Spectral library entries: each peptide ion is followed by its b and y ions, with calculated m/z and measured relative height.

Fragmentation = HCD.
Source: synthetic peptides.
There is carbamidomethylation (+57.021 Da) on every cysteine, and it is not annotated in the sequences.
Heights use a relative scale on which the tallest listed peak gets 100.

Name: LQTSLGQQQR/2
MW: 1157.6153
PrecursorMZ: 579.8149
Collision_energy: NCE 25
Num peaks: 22
175.119 4 y1
242.150 68 b2
303.178 5 y2
308.662 1 y5++
343.198 14 b3
365.204 2 y6++
408.720 1 y7++
430.230 4 b4
431.236 8 y3
459.244 7 y8++
523.273 9 y9++
543.314 4 b5
559.295 7 y4
600.335 1 b6
616.316 52 y5
728.394 1 b7
729.400 16 y6
816.432 30 y7
856.452 1 b8
917.480 100 y8
984.511 1 b9
1045.538 1 y9

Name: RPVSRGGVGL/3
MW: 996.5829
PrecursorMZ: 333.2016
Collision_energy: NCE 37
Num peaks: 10
132.102 100 y1
189.123 39 y2
254.161 17 b2
298.685 22 b5++
327.196 9 b6++
353.230 15 b3
355.706 57 b7++
405.241 9 b8++
440.262 26 b4
710.406 10 b7

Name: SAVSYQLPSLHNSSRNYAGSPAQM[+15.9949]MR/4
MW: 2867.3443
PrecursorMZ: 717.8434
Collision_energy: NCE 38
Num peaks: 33
159.076 100 b2
175.119 34 y1
227.101 3 y3++
258.145 34 b3
306.159 3 y2
345.177 11 b4
375.175 13 y6++
453.195 2 y3
543.278 1 b15+++
581.253 5 y4
608.274 9 y16+++
636.299 2 b6
645.969 2 y17+++
652.291 6 y5
659.326 3 b18+++
674.979 2 y18+++
707.330 19 y19+++
707.343 19 b20+++
742.840 3 y13++
745.025 3 y20+++
749.343 11 y6
786.356 6 y14++
836.375 4 y7
843.378 16 y15++
893.397 7 y8
911.907 15 y16++
964.434 4 y9
968.449 3 y17++
1011.965 10 y18++
1060.492 43 y19++
1060.511 43 b20++
1117.034 5 y20++
1181.063 2 y21++

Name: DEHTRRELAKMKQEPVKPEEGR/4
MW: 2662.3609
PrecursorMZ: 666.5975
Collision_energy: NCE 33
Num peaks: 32
175.119 9 y1
232.140 22 y2
294.143 16 y5++
358.190 14 y6++
361.183 10 y3
398.196 3 b6++
456.251 23 y8++
462.718 4 b7++
490.226 5 y4
499.265 2 b12+++
520.772 2 y9++
541.951 7 b13+++
554.778 3 b9++
584.965 27 b14+++
587.278 100 y5
617.316 17 b15+++
618.826 3 b10++
650.339 32 b16+++
684.346 3 b11++
693.037 32 b17+++
714.369 2 y12++
715.373 26 y6
748.394 9 b12++
768.402 3 b19+++
811.417 11 b20+++
812.423 9 b13++
814.442 8 y7
876.944 39 b14++
911.495 25 y8
975.005 11 b16++
1039.052 5 b17++
1040.537 3 y9

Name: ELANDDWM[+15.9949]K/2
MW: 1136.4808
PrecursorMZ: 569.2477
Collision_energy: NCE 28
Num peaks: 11
147.113 71 y1
243.134 51 b2
294.148 27 y2
412.666 17 y6++
448.184 44 y7++
480.228 20 y3
543.241 16 b5
595.254 30 y4
710.281 61 y5
824.324 84 y6
895.361 100 y7

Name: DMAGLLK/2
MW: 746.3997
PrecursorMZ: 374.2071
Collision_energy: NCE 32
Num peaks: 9
147.113 44 y1
247.075 21 b2
260.197 57 y2
318.112 2 b3
373.281 9 y3
375.133 2 b4
430.302 38 y4
501.340 100 y5
632.380 4 y6

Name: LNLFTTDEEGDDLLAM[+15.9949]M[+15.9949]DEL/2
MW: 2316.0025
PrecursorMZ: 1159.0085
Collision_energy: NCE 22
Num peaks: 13
228.134 17 b2
341.218 33 b3
523.207 21 y4
670.242 88 y5
741.279 100 y6
805.409 21 b7
854.363 60 y7
967.448 32 y8
1063.494 27 b9
1350.570 20 b12
1463.654 33 b13
1576.738 34 b14
1794.810 21 b16

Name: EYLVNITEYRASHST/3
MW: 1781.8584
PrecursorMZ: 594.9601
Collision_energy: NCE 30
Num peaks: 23
120.066 3 y1
207.098 11 y2
293.113 47 b2
329.667 1 y6++
344.156 9 y3
406.197 11 b3
411.199 5 y7++
431.188 3 y4
475.720 7 y8++
502.226 3 y5
505.266 1 b4
526.244 39 y9++
582.786 36 y10++
639.807 100 y11++
658.327 8 y6
689.341 56 y12++
745.884 21 y13++
821.390 23 y7
832.407 1 b14++
950.433 23 y8
1051.480 74 y9
1164.564 11 y10
1278.607 8 y11